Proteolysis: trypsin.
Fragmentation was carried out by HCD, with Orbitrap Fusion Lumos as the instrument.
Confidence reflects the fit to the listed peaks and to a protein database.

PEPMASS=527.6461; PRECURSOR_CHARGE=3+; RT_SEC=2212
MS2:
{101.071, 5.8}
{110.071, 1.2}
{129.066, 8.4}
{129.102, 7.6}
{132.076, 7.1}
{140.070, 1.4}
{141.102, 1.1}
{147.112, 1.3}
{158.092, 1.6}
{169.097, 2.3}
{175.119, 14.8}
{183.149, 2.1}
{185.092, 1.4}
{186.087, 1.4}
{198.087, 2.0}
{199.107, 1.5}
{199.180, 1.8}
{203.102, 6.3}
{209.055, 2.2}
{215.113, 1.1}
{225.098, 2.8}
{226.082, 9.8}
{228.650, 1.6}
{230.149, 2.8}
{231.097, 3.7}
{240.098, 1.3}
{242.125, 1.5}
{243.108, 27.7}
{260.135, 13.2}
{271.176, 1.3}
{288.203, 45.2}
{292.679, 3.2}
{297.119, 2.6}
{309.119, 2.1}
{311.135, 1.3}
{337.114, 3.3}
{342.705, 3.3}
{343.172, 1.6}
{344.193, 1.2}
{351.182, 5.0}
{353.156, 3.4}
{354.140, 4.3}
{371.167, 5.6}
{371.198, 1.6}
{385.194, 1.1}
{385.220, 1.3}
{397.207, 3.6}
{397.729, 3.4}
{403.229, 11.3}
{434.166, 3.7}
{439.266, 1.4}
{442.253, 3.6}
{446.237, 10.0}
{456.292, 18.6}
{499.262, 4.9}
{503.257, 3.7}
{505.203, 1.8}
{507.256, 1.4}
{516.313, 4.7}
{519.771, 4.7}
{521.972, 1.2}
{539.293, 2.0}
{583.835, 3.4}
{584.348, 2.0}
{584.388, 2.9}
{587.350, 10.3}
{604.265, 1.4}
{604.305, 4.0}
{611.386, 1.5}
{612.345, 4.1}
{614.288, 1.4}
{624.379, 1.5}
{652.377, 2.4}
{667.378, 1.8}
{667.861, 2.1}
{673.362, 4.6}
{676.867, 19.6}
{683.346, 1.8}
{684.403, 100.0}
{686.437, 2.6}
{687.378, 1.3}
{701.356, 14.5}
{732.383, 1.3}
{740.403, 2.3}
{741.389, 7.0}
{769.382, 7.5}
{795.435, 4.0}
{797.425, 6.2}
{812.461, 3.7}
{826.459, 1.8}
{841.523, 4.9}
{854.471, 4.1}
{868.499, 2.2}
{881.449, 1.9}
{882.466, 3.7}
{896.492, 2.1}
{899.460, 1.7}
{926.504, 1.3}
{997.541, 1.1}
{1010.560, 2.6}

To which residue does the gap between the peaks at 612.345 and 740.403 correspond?
Subtraction gives 128.058, which matches the residue mass of glutamine (Q) (128.059).

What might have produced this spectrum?
- LRDNIQGVTKPAIR - 0.99

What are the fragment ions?
y(1) at 175.119 | y(2) at 288.203 | y(4) at 456.292 | y(4)++ at 228.650 | y(5) at 584.388 | y(8) at 841.523 | b(3) at 385.220 | b(4) at 499.262 | b(5) at 612.345 | b(6) at 740.403 | b(7) at 797.425 | b(8) at 896.492 | b(9) at 997.541 | y(1)-NH3 at 158.092 | y(2)-NH3 at 271.176 | y(4)-NH3 at 439.266 | a(5) at 584.348 | a(8) at 868.499 | parent-NH3+++ at 521.972 | Imm-Q at 101.071